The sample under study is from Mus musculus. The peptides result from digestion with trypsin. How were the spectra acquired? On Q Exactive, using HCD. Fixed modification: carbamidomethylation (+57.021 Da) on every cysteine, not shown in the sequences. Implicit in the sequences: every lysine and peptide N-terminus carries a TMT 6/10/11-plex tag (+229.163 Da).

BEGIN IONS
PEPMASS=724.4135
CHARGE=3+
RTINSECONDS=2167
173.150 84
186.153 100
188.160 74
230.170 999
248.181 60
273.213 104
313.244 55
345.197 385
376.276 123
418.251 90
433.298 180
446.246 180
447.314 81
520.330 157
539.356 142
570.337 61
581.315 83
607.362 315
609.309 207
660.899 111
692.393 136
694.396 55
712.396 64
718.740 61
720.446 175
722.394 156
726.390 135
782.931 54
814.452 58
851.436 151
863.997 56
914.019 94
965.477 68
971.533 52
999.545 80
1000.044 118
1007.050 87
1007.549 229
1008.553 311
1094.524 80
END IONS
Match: DTYLENEKLSSGK, probability 0.99
Mods: only the fixed ones | Calculated monoisotopic mass: 2170.2090 Da | Intensity explained: 69% | Cleavages seen: 12 of 12 | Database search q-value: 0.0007 | Taxon: Mus musculus | Observed mass: 2170.219 Da | Order taken from the database: none
Fragment annotation: 230.170 (cleaved tag), 345.197 (b1), 376.276 (y1), 418.251 (a2), 433.298 (y2), 446.246 (b2), 520.330 (y3), 539.356 (y6²⁺), 581.315 (a3), 607.362 (y4), 609.309 (b3), 660.899 (y8²⁺), 694.396 (a4), 718.740 (precursor-NH3³⁺), 720.446 (y5), 722.394 (b4), 726.390 (b8²⁺), 782.931 (b9²⁺), 851.436 (b5), 914.019 (y12²⁺), 965.477 (b6), 1094.524 (b7)